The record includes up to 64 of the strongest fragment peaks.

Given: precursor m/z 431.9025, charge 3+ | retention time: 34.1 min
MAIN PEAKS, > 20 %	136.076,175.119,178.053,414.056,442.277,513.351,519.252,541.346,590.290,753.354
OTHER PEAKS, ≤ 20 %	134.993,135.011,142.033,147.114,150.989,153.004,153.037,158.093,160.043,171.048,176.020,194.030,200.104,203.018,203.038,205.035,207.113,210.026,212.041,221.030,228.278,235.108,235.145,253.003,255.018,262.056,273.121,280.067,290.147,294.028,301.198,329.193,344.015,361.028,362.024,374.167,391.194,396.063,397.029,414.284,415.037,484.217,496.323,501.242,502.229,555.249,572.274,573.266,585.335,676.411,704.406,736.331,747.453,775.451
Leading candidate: RTALVYAQTDR (prob. 0.99)
Modifications: none; Molecular formula: C55H92N18O18; Theoretical neutral mass: 1292.6837 Da; Precursor error: +1.5 ppm; Share of listed intensity explained: 67%; Bond coverage: 8 of 10; Neutral mass: 1292.686 Da; Residues whose order the peaks leave open: R1-A3
Matched peaks:
| m/z | ion |
|---|---|
| 136.076 | imm. Y |
| 541.346 | b_5 |
| 442.277 | b_4 |
| 590.290 | y_5 |
| 513.351 | a_5 |
| 175.119 | y_1 |
| 519.252 | y_4 |
| 753.354 | y_6 |
| 704.406 | b_6 |
| 391.194 | y_3 |
| 414.284 | a_4 |
| 329.193 | b_3 |
| 502.229 | y_4-NH3 |
| 676.411 | a_6 |
| 207.113 | internal YA-CO |
| 158.093 | y_1-NH3 |
| 501.242 | y_4-H2O |
| 573.266 | y_5-NH3 |
| 290.147 | y_2 |
| 747.453 | a_7 |
| 273.121 | y_2-NH3 |
| 200.104 | internal AQ |
| 374.167 | y_3-NH3 |
| 775.451 | b_7 |
| 235.108 | internal YA |
| 301.198 | a_3 |
| 572.274 | y_5-H2O |
| 736.331 | y_6-NH3 |

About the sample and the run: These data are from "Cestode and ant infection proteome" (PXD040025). The sample material stems from Temnothorax nylanderi. The proteins had been digested by trypsin. MS instrument: Q Exactive HF | fragmentation: HCD.